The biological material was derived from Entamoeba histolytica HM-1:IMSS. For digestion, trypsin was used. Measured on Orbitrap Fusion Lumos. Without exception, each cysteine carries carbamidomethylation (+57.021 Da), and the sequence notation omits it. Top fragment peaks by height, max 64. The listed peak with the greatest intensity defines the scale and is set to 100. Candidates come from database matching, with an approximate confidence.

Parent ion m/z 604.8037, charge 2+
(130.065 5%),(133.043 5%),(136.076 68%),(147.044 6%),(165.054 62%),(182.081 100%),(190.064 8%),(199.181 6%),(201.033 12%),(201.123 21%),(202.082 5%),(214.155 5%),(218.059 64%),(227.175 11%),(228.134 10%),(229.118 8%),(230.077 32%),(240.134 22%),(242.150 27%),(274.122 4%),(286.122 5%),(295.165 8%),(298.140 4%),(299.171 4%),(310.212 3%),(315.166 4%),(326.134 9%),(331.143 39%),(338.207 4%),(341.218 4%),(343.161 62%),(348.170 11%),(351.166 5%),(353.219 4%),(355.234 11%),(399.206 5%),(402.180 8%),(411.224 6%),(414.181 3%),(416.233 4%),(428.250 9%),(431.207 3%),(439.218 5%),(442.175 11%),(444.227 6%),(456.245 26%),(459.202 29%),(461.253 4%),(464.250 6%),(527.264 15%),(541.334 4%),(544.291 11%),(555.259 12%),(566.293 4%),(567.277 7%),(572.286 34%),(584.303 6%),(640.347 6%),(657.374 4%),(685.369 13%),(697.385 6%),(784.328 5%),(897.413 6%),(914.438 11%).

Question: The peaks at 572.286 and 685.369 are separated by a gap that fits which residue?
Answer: The two peaks differ by 113.083; this matches leucine or isoleucine (L/I), residue mass 113.084.

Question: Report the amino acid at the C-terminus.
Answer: That is tyrosine (Y).

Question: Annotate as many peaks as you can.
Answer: 182.081 y1 +Y; 295.165 y2 +I; 218.059 b2 +GC; 331.143 b3 +L; 459.202 b4 +Q; 572.286 b5 +I; 685.369 b6 +L; 914.438 b8 +ND; 442.175 b4-17; 555.259 b5-17; 897.413 b8-17; 190.064 a2; 431.207 a4; 544.291 a5; 657.374 a6; 199.181 int IL-28; 201.123 int DI-28; 202.082 int ND-28; 214.155 int LQ-28; 227.175 int IL; 228.134 int LN; 229.118 int DI; 230.077 int ND; 242.150 int LQ; 274.122 int CL; 341.218 int ILN; 343.161 int LND; 355.234 int LQI; 402.180 int CLQ; 456.245 int ILND; 133.043 immonium C(cam); 136.076 immonium Y

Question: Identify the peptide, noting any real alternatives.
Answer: GCLQILNDIY (confidence 0.99)

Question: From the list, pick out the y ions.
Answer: y1 and y2.

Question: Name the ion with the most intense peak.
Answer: It is y1 at m/z 182.081: the last residue (Y), charge 1+.